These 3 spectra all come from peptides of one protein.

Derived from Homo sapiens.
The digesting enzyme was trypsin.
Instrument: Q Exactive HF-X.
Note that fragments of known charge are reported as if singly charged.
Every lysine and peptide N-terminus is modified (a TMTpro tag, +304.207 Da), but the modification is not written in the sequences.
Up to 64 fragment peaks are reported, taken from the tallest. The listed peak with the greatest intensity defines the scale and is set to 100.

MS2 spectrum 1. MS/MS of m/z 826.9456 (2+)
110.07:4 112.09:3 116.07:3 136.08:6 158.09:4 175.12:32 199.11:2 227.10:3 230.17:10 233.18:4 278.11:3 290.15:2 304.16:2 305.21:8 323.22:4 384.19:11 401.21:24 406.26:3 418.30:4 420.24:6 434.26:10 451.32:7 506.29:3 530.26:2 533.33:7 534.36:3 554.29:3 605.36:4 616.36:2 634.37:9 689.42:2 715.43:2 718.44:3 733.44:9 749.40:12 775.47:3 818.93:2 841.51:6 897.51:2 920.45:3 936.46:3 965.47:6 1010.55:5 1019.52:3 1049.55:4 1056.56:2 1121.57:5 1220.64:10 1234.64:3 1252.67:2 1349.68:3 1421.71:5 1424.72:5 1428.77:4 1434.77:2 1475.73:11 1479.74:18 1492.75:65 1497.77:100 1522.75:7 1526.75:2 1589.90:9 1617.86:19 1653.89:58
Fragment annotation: 112.09 imm. R-NH3, 136.08 imm. Y, 158.09 y(1)-NH3, 175.12 y(1), 304.16 y(2), 305.21 intact tag, 384.19 y(3)-NH3, 401.21 y(3), 406.26 a(1), 434.26 b(1), 530.26 y(4), 533.33 b(2), 616.36 b(3)-H2O, 634.37 b(3), 715.43 b(4)-H2O, 733.44 b(4), 920.45 y(7), 1010.55 b(6), 1019.52 y(8), 1252.67 b(8)
Likeliest peptide: EVTVYNLEPER
Probability: 99%

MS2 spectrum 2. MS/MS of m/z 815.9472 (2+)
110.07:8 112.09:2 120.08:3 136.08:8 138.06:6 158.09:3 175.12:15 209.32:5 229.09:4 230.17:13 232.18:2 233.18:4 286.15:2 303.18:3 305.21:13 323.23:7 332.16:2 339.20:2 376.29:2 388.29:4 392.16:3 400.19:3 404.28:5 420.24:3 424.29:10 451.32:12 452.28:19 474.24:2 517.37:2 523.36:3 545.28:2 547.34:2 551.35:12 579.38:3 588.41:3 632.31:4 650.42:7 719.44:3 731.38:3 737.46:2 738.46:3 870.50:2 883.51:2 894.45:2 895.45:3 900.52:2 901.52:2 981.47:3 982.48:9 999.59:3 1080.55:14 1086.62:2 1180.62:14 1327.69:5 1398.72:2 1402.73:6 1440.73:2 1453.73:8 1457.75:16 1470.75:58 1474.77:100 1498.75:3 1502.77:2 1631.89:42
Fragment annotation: 112.09 imm. R-NH3, 120.08 imm. F, 136.08 imm. Y, 158.09 y(1)-NH3, 175.12 y(1), 286.15 y(2)-NH3, 303.18 y(2), 305.21 intact tag, 400.19 y(3)-NH3, 424.29 a(1), 452.28 b(1), 474.24 y(4), 523.36 a(2), 545.28 y(5), 551.35 b(2), 632.31 y(6), 650.42 b(3), 719.44 b(4)-H2O, 731.38 y(7), 737.46 b(4), 894.45 y(8), 900.52 b(5), 981.47 y(9), 999.59 b(6), 1080.55 y(10), 1086.62 b(7)
Likeliest peptide: FVVSYVSAGNQR
Probability: 99%

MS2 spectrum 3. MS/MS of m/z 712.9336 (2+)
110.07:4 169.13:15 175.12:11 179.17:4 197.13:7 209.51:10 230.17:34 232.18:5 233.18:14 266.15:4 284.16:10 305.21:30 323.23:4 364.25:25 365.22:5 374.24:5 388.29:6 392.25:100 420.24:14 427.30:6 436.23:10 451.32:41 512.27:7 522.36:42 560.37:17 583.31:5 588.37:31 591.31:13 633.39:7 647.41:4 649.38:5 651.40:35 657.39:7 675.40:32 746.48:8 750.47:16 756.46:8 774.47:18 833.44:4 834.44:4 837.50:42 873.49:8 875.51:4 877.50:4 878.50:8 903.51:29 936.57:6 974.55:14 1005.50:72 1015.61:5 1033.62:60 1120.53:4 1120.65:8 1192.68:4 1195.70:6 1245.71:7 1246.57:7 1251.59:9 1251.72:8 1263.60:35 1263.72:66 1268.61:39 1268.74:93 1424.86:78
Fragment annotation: 169.13 int. PV-CO, 197.13 int. PV, 266.15 int. PVS-H2O, 284.16 int. PVS, 305.21 intact tag, 364.25 a(1), 392.25 b(1), 451.32 y(1), 512.27 int. PVSVE, 522.36 y(2), 560.37 a(3), 583.31 int. PVSVEA, 588.37 b(3), 633.39 y(3)-H2O, 647.41 a(4), 651.40 y(3), 657.39 b(4)-H2O, 675.40 b(4), 746.48 a(5), 750.47 y(4), 756.46 b(5)-H2O, 774.47 b(5), 837.50 y(5), 875.51 a(6), 903.51 b(6), 936.57 y(6), 974.55 b(7), 1015.61 y(7)-H2O, 1033.62 y(7), 1424.86 precursor
Likeliest peptide: SPVSVEAK
Probability: 99%

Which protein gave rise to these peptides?
Tenascin-X (TNXB, P22105).